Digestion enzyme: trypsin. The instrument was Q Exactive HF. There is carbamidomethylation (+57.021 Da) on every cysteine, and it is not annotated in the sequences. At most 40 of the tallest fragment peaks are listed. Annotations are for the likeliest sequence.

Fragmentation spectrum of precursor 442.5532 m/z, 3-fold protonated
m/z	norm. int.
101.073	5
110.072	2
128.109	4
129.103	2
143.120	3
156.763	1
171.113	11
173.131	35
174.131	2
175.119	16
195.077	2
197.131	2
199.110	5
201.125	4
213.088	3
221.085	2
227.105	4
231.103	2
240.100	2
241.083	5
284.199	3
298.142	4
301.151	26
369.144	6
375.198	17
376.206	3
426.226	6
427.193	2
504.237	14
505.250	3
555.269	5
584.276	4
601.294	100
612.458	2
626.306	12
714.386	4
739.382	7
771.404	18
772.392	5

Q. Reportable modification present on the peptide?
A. Modifications to report: none.

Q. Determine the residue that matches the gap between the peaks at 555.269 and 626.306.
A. The step is 71.037; alanine (A) has residue mass 71.037 and matches it.

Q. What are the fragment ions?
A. 175.119: y1, 426.226: y3, 555.269: y4, 626.306: y5, 201.125: b2, 173.131: a2, 101.073: immonium Q, 110.072: immonium H

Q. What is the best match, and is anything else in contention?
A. SIEEQLAENHR (confidence 99%)

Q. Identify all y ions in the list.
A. y1, y3, y4 and y5.

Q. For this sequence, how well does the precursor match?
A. Calculated m/z 442.5530 implies an error of +0.5 ppm.

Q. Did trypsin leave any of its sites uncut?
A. It has none.